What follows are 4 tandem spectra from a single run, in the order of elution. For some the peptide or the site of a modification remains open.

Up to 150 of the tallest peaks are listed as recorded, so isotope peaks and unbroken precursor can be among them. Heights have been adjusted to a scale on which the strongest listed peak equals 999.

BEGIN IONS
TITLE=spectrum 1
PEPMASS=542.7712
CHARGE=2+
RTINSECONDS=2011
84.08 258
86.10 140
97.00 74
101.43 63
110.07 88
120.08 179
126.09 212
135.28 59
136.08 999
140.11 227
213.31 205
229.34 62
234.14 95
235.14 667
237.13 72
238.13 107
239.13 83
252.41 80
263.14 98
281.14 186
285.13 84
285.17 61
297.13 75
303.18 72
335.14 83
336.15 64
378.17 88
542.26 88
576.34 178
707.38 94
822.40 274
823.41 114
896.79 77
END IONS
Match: YVDMSAK(prop)SK
ID confidence: 0.90
Peak identities: imm. K-NH3 84.08; imm. Y 136.08; y2 234.14; a2 235.14; b2 263.14; b3 378.17; y5 576.34; y6 707.38; y7 822.40; y7+i 823.41

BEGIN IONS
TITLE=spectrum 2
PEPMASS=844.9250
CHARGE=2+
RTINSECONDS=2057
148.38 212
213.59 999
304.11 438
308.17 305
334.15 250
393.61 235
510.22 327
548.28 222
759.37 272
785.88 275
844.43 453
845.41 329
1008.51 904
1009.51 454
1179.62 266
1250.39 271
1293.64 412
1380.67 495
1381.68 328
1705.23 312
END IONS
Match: VAHSDK(ac)PGSTSAVSFR via the M+1 peak
ID confidence: 0.90
Peak identities: b3 308.17; y14(2+) 759.37; y15-H2O(2+) 785.88; y10 1008.51; y10+i 1009.51; y12 1293.64; y13 1380.67; y13+i 1381.68

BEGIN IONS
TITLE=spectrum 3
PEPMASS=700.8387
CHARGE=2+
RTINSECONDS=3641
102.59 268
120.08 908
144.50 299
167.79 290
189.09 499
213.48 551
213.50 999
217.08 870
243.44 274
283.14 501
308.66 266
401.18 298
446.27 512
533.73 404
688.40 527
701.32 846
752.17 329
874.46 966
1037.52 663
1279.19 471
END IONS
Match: SEFYADEISK(prop)R
ID confidence: 0.90
Peak identities: imm. F 120.08; a2 189.09; b2 217.08; y3 446.27; y5 688.40; y7 874.46; y8 1037.52

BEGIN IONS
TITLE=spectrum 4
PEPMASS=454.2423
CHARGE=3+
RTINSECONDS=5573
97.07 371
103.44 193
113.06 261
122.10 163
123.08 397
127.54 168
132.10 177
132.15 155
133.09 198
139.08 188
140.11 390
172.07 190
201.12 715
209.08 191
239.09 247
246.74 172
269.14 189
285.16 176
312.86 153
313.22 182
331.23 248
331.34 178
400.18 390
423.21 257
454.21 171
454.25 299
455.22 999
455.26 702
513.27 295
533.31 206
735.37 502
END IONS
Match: DIGNIISDAMKK(prop)
ID confidence: 0.20
Could also be: DIGNIISDAMK(prop)K, 0.20; anything else, 0.60
The doubt is over which residue is modified.
Peak identities, taking the likeliest candidate: a2 201.12; internal-IGN 285.16; y2 331.23; b4 400.18; b5 513.27; y4 533.31; y6 735.37

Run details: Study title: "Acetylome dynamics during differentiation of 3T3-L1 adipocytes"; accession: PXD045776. The sample was prepared from Mus musculus. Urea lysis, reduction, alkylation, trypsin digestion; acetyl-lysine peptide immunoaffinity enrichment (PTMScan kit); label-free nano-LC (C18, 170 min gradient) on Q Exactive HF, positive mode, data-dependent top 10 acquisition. Sample conditions: strain: 3T3-L1; material: differentiating adipocyte cells; extract: acetyl-lysine peptide immunoaffinity enrichment. Digestion protease: trypsin. The measurements were made on Q Exactive HF.